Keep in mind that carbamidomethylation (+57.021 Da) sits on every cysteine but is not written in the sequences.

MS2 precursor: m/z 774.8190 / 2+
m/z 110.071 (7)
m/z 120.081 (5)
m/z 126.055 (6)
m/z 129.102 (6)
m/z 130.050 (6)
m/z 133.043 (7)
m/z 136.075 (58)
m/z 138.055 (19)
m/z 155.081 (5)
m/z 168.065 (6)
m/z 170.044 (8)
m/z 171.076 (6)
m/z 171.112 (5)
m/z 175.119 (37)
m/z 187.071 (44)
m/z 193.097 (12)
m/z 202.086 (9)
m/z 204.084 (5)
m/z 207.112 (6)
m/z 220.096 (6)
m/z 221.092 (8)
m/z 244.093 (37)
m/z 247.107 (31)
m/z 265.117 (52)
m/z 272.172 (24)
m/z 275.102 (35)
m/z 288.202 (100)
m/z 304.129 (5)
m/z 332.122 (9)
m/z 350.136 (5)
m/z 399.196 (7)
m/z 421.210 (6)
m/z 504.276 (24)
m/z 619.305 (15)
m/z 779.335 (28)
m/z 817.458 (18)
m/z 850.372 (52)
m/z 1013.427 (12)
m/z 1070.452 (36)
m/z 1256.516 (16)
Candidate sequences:
- EYGEGYACDTDLR [0.99]
Theoretical neutral mass: 1547.6198 Da | Bond coverage: 10 of 12 | Source protein: Uromodulin (UMOD, P07911)
Marked peaks:
C(cam) immonium: 133.043
Y immonium: 136.075
y(1): 175.119
int(GE): 187.071
int(YG-CO): 193.097
int(YG): 221.092
int(GEG): 244.093
a(2): 265.117
b(2)-H2O: 275.102
y(2): 288.202
b(3)-H2O: 332.122
b(3): 350.136
y(4): 504.276
y(5): 619.305
y(6): 779.335
y(7): 850.372
y(8): 1013.427
y(9): 1070.452
y(11): 1256.516

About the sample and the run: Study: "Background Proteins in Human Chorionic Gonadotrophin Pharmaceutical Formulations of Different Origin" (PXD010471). The biological material was derived from Homo sapiens. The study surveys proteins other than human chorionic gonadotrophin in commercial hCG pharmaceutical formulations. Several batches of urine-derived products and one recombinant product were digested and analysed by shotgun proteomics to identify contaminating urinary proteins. enzyme=trypsin. MS2 spectra: HCD, acquired on Q Exactive.